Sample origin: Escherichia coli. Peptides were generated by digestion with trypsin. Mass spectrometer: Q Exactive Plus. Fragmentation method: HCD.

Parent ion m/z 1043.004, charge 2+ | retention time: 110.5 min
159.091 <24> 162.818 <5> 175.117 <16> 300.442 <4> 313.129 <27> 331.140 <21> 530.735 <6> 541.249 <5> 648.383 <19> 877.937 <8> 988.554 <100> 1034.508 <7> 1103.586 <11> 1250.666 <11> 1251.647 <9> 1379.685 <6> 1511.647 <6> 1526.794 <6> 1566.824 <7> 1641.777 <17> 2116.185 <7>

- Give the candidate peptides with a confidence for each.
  {"GSWLDFEFDPKDNLFVR": 0.99}

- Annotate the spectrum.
  imm W (159.091), y1 (175.117), b3-18 (313.129), b3 (331.140), b5-18 (541.249), y5 (648.383), y14^2+ (877.937), y8 (988.554), parent-17^2+ (1034.508), y9 (1103.586), y10 (1250.666), y11 (1379.685), y13 (1641.777)

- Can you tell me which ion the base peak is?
  The peak at m/z 988.554 is the ion y8, which here means the last 8 residues (PKDNLFVR), charge 1+.

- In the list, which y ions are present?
  y1, y5, y8, y9, y10, y11, y13 and y14.

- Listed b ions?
  b3.